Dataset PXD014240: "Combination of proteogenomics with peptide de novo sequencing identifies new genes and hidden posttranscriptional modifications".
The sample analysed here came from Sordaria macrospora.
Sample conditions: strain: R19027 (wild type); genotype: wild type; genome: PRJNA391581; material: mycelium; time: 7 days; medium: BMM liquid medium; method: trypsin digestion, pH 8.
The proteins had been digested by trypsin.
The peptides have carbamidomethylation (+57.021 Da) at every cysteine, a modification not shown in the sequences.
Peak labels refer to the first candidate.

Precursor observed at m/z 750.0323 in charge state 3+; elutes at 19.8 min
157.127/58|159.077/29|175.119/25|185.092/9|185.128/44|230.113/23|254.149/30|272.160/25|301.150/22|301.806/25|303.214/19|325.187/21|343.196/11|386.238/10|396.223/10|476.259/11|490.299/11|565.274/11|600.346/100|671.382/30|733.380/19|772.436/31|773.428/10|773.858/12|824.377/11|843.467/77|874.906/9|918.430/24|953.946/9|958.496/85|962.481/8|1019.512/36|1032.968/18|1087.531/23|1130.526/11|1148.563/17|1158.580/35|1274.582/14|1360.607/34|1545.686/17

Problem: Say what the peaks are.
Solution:
y1 +R	175.119
y2 +K	303.214
y5 +PAE	600.346
y6 +A	671.382
y7 +T	772.436
y8 +A	843.467
y9 +N[Deamidated]	958.496
y10 +E	1087.531
y11 +A	1158.580
b2 +AL	185.128
b3 +S	272.160
b4 +A	343.196
b3-H2O	254.149
b4-H2O	325.187
b5-H2O	396.223
internal SA	159.077
internal SAA	230.113

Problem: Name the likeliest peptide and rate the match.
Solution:
1. ALSAASTTGGASDAEN[Deamidated]ATAPAEKR, 0.90

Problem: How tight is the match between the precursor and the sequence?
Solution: The error is +6.0 ppm relative to the theoretical m/z of 750.0278.